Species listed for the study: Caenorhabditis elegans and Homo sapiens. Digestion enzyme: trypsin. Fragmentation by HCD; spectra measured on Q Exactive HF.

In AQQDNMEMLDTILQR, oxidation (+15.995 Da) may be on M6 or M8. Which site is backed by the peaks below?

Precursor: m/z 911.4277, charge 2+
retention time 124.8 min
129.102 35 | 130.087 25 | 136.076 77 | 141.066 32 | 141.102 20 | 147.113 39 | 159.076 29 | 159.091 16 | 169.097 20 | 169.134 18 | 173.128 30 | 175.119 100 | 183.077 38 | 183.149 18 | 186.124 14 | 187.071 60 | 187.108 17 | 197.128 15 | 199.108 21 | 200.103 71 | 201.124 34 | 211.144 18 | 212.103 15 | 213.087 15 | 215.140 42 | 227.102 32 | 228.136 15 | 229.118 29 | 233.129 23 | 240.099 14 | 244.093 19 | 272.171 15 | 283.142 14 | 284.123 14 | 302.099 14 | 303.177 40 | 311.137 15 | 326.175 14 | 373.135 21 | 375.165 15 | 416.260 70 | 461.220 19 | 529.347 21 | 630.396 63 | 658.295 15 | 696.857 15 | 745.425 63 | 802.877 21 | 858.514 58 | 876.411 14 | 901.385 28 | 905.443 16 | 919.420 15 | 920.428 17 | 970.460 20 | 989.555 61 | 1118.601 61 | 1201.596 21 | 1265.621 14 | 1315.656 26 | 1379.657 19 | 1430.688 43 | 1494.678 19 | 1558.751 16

Agreement with y8 at 989.555 and y9 at 1118.601 is found for M6 but not for M8. The residue carrying it is M6: AQQDNM(+15.99)EMLDTILQR.

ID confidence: 99%
Fragment ions:
175.119	y1
183.077	b2-NH3
200.103	b2
303.177	y2
311.137	b3-NH3
416.260	y3
529.347	y4
630.396	y5
745.425	y6
802.877	y13-H2O²⁺
858.514	y7
989.555	y8
1118.601	y9
1265.621	y10
1379.657	y11
1494.678	y12
1558.751	y13-CH4SO